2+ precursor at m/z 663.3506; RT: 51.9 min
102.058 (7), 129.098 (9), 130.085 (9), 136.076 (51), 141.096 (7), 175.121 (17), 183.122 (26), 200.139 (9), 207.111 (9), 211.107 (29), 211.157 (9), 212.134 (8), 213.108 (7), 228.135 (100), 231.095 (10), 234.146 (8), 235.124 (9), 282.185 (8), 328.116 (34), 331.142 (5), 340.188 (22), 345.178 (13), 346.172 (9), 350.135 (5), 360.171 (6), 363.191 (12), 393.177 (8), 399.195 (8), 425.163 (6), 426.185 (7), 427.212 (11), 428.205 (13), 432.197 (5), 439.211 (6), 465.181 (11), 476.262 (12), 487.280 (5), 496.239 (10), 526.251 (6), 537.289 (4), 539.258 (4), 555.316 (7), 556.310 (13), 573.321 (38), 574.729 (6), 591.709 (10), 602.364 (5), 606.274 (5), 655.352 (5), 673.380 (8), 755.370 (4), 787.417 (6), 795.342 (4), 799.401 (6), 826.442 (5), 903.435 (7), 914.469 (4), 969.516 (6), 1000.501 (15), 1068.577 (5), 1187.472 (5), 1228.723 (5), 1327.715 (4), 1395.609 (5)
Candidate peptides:
1. LNVPDDVPIESK (0.99)
Formula: C58H96N14O21 | Calculated monoisotopic mass: 1324.6874 Da | Error: -0.6 ppm | Share of listed intensity explained: 41% | Bond coverage: 6 of 11 | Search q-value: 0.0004 | Protein match: Protein translocase subunit SecA 1 (secA1, Q8NSB6) | Taxon: Corynebacterium glutamicum | Residues whose order the peaks leave open: L1-N2, V3-D5, D6-V7, S11-K12
Ion assignments:
102.058 7 ?
129.098 9 ?
130.085 9 y1-NH3+
136.076 51 ?
141.096 7 ?
175.121 17 ?
183.122 26 ?
200.139 9 a2+
207.111 9 ?
211.107 29 b2-NH3+
211.157 9 ?
212.134 8 ?
213.108 7 ?
228.135 100 b2+
231.095 10 ?
234.146 8 y2+
235.124 9 ?
282.185 8 ?
328.116 34 int(PDD)
331.142 5 ?
340.188 22 int(PIE)
345.178 13 y3-H2O+
346.172 9 ?
350.135 5 ?
360.171 6 ?
363.191 12 y3+
393.177 8 ?
399.195 8 ?
425.163 6 ?
426.185 7 ?
427.212 11 ?
428.205 13 ?
432.197 5 ?
439.211 6 ?
465.181 11 ?
476.262 12 y4+
487.280 5 ?
496.239 10 ?
526.251 6 ?
537.289 4 ?
539.258 4 ?
555.316 7 y5-H2O+
556.310 13 ?
573.321 38 y5+
574.729 6 ?
591.709 10 ?
602.364 5 ?
606.274 5 ?
655.352 5 ?
673.380 8 ?
755.370 4 ?
787.417 6 y7+
795.342 4 ?
799.401 6 ?
826.442 5 ?
903.435 7 ?
914.469 4 ?
969.516 6 ?
1000.501 15 ?
1068.577 5 ?
1187.472 5 ?
1228.723 5 ?
1327.715 4 ?
1395.609 5 ?

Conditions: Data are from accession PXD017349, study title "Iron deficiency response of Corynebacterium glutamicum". Organism of origin: Corynebacterium glutamicum ATCC 13032. The study examines how the soil bacterium Corynebacterium glutamicum adjusts its proteome to iron limitation during growth in glucose minimal medium. Wild-type cells were grown with regular (36 µM) or low (1 µM) iron in biological triplicates, with technical replicates, and harvested in late exponential phase. They were analysed by shotgun nanoLC-MS/MS and SWATH-MS quantification. Sample details: strain: ATCC 13032; genotype: wild type; material: cells; medium: glucose minimal medium; time: late exponential phase; treatment: regular iron; dose: 36 µM iron. Peptides were generated by digestion with trypsin. Source instrument: TripleTOF 6600.